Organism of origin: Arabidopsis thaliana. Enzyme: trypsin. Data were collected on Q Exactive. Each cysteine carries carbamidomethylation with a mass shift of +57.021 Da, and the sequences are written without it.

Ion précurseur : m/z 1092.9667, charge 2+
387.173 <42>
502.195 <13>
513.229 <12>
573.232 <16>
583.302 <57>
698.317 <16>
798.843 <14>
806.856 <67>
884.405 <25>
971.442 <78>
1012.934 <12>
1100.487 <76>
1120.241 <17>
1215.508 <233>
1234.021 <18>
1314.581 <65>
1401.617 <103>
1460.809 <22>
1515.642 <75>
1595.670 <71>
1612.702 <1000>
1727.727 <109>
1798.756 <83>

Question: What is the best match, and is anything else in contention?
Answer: AWEADPNSVDESWDNFFR
Confidence: 99%

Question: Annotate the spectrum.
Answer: 387.173 is b3; 502.195 is internal WEAD; 513.229 is internal PNSVD; 573.232 is b5; 583.302 is y4; 698.317 is y5; 806.856 is y13^2+; 884.405 is y6; 971.442 is y7; 1100.487 is y8; 1215.508 is y9; 1314.581 is y10; 1401.617 is y11; 1515.642 is y12; 1595.670 is y13-17; 1612.702 is y13; 1727.727 is y14; 1798.756 is y15

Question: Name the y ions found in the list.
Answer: y4, y5, y6, y7, y8, y9, y10, y11, y12, y13, y14 and y15.

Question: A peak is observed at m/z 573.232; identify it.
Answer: m/z 573.232 is due to b5, that is, the first 5 residues (AWEAD), charge 1+.

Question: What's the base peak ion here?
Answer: m/z 1612.702 is identified as y13, representing the last 13 residues (PNSVDESWDNFFR), charge 1+.

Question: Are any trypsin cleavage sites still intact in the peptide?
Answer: None.